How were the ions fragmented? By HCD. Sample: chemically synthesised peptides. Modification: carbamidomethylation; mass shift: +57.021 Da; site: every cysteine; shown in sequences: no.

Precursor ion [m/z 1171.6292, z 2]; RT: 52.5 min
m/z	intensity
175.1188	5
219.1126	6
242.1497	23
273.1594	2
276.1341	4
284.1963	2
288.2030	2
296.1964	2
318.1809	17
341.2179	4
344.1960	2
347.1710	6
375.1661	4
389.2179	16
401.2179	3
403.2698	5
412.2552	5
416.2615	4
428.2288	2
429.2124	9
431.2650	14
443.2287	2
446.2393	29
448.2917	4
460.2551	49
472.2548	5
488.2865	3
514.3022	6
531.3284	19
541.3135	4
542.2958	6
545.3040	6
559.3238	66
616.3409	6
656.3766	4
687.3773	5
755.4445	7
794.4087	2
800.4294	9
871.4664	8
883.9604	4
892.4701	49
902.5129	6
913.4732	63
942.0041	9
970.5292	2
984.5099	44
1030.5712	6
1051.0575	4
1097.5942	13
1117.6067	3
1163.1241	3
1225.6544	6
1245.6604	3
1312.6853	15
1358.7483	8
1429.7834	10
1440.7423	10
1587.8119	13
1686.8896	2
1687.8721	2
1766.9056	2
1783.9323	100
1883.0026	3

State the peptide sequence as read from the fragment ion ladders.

The precursor is at m/z 1171.6292, its charge is 2+, and its neutral mass is 2341.244 Da.

We read the y series from the C-terminus, starting from water plus a proton (19.018):
y1 175.1188: +156.1010 = R
y2 288.2030: +113.0842 = L/I
y3 416.2615: +128.0585 = Q
y4 545.3040: +129.0425 = E
y5 616.3409: +71.0369 = A
y6 687.3773: +71.0364 = A
y8 913.4732: +226.0959 = tentatively E + P, order unknown
y9 984.5099: +71.0367 = A
y10 1097.5942: +113.0843 = L/I
y11 1225.6544: +128.0602 = Q
y12 1312.6853: +87.0309 = S
y13 1440.7423: +128.0570 = Q
y14 1587.8119: +147.0696 = F
y15 1686.8896: +99.0777 = V
y16 1783.9323: +97.0427 = P
y17 1883.0026: +99.0703 = V
Gap from the last y ion to MH+: 459.25 = a gap that this step does not resolve

b ladder, read from the N-terminal end, beginning with a proton (1.007):
b2 242.1497: +241.1424 = tentatively L/I + Q, order unknown
b3 389.2179: +147.0682 = F
b4 460.2551: +71.0372 = A
b5 559.3238: +99.0687 = V
b6 656.3766: +97.0528 = P
b7 755.4445: +99.0679 = V
b8 902.5129: +147.0684 = F
b9 1030.5712: +128.0583 = Q
b10 1117.6067: +87.0355 = S
b11 1245.6604: +128.0537 = Q
b12 1358.7483: +113.0879 = L/I
b13 1429.7834: +71.0351 = A

Partial sequence: [gap 241.1424]FAVPVFQSQLA[gap 226.0959]AAEQLR. Read L as L or I.

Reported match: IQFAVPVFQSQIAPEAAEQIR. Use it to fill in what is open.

IQ weighs 241.143, for the gap of 241.1424.
PE weighs 226.095, for the gap of 226.0959.
The whole peptide comes to 2341.243 Da, against 2341.244 measured.

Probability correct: 99%
Fragment matches: 175.1188 is y(1) | 219.1126 is internal FA | 242.1497 is b(2) | 276.1341 is internal QF | 288.2030 is y(2) | 296.1964 is internal VPV | 318.1809 is internal FAV | 344.1960 is internal PVF | 347.1710 is internal QFA | 389.2179 is b(3) | 416.2615 is y(3) | 443.2287 is b(4)-NH3 | 446.2393 is internal QFAV | 460.2551 is b(4) | 472.2548 is internal PVFQ | 531.3284 is a(5) | 541.3135 is b(5)-H2O | 542.2958 is b(5)-NH3 | 545.3040 is y(4) | 559.3238 is b(5) | 616.3409 is y(5) | 656.3766 is b(6) | 687.3773 is y(6) | 755.4445 is b(7) | 794.4087 is y(14)²⁺ | 883.9604 is y(16)-NH3²⁺ | 892.4701 is y(16)²⁺ | 902.5129 is b(8) | 913.4732 is y(8) | 942.0041 is y(17)²⁺ | 984.5099 is y(9) | 1030.5712 is b(9) | 1051.0575 is y(19)²⁺ | 1097.5942 is y(10) | 1117.6067 is b(10) | 1163.1241 is p-NH3²⁺ | 1225.6544 is y(11) | 1245.6604 is b(11) | 1312.6853 is y(12) | 1358.7483 is b(12) | 1429.7834 is b(13) | 1440.7423 is y(13) | 1587.8119 is y(14) | 1686.8896 is y(15) | 1766.9056 is y(16)-NH3 | 1783.9323 is y(16) | 1883.0026 is y(17)